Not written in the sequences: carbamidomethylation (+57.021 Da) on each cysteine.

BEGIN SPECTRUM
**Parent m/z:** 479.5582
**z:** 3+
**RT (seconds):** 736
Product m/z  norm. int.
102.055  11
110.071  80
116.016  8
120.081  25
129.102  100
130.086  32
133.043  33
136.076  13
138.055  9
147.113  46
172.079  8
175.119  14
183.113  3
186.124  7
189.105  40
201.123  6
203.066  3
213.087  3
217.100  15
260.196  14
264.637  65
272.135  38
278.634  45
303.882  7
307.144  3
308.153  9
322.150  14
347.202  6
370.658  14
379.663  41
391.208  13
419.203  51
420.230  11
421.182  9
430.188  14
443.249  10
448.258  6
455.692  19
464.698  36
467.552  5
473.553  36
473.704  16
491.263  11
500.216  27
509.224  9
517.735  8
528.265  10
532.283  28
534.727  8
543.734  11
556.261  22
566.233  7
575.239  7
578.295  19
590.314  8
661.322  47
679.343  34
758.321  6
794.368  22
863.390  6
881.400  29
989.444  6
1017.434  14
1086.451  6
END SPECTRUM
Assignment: RDFHSDTSACLK, very high, 99%
Modifications: only the fixed ones
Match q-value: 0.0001
From protein: Protein phosphatase 1 regulatory subunit 3A (PPP1R3A, Q16821)
Position in protein: 487-498
Precursor neutral mass: 1435.653 Da
Order not fixed by the main ion series: R1-D2
Peak annotations:
y1: 147.113
y2: 260.196
y3: 420.230
y4: 491.263
y5: 578.295
y6: 679.343
y7: 794.368
y8: 881.400
b2: 272.135
b3: 419.203
b4: 556.261
b4++: 278.634
b5++: 322.150
b6: 758.321
b6++: 379.663
b7++: 430.188
b8++: 473.704
b9: 1017.434
b9++: 509.224
y1-H2O: 129.102
y1-NH3: 130.086
y8-H2O: 863.390
b6-H2O++: 370.658
b7-H2O++: 421.182
b8-H2O++: 464.698
b9-H2O++: 500.216
a3: 391.208
a4: 528.265
a9: 989.444
precursor-H2O+++: 473.553
internal SD: 203.066
imm(H): 110.071
imm(F): 120.081
imm(C(cam)): 133.043

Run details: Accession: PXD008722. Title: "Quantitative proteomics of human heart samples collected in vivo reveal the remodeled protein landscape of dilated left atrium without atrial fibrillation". The sample originates from Homo sapiens. The sample: material: right atrium biopsy; clinical group: mitral valve regurgitation; fraction: 9. Digestion protease: trypsin. Instrument: Q Exactive, HCD.